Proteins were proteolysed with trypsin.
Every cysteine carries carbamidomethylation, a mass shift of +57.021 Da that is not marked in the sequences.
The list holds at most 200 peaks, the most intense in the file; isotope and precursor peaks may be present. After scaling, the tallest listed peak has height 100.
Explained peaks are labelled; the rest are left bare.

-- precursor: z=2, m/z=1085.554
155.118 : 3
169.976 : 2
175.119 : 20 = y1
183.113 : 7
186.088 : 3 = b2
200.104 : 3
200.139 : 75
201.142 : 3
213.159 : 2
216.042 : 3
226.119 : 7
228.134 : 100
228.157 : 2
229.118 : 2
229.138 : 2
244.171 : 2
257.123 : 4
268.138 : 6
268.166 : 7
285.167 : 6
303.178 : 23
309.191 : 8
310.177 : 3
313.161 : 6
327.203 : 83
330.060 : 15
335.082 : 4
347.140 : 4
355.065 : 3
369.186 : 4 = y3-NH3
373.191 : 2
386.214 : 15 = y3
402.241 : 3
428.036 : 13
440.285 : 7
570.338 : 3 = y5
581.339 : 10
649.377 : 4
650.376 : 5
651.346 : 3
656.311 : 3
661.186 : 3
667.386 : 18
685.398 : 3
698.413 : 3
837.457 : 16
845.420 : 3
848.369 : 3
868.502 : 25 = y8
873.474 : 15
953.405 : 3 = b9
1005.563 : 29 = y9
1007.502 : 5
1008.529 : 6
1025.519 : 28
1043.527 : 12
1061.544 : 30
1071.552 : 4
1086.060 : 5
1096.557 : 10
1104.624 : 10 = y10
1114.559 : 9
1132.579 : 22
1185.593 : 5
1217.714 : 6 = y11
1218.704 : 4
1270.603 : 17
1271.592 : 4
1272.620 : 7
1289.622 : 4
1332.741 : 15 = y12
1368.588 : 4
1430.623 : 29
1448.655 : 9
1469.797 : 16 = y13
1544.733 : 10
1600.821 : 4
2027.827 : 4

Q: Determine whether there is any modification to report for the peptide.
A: The answer is no.

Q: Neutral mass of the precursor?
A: 2169.093 Da, i.e. (m/z − 1.00728) × 2.

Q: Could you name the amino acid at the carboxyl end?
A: Arginine (R)

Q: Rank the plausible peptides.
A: GQDASIEHDIVHGLQALPNR
Probability: 98%
Close rivals: nothing close